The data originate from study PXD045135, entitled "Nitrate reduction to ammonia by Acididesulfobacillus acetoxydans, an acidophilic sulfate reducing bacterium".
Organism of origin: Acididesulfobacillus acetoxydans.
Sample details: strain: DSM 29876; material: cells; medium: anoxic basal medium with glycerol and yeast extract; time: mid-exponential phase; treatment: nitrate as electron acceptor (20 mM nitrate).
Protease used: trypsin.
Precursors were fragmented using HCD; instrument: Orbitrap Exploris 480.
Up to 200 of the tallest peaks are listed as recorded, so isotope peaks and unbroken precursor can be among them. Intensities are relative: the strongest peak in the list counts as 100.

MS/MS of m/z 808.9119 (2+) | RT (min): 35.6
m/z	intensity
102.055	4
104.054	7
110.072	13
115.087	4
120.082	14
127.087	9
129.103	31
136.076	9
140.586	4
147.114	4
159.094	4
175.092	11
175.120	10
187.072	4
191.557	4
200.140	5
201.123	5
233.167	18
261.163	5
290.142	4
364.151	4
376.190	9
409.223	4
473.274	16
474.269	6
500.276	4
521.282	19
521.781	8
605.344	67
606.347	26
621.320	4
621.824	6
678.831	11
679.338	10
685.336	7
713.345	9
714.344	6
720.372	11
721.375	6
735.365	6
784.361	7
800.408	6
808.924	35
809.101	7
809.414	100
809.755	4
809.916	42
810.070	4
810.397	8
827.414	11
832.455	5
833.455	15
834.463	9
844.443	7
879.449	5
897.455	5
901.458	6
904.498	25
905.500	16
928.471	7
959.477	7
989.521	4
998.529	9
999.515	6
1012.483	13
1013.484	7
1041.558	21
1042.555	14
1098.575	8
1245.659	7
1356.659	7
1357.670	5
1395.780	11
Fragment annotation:
y1	175.120
y3	409.223
y5	605.344
y6	720.372
y7	833.455
y8	904.498
y9	1041.558
y9^2	521.282
y11^2	621.320
y12	1356.659
y12^2	678.831
b2	261.163
b3	376.190
b7	784.361
b8	897.455
b9	1012.483
b8-H2O	879.449
a2	233.167
p-NH3^2	800.408
DA internal	187.072
immonium E	102.055
immonium H	110.072
immonium F	120.082
immonium Y	136.076
y9^2 M+1	521.781
y5 M+1	606.347
y11^2 M+1	621.824
y12^2 M+1	679.338
y6 M+1	721.375
y7 M+1	834.463
y8 M+1	905.500
b9 M+1	1013.484
y9 M+1	1042.555
y12 M+1	1357.670
Interpretation: FIDAEHALDPVYAR [99%]
Modified residues: none; Matched intensity: 49%; From protein: Protein RecA (recA, A0A8S0WQA3); Order not fixed by the main ion series: F1-I2, A4-E5, P10-V11, Y12-A13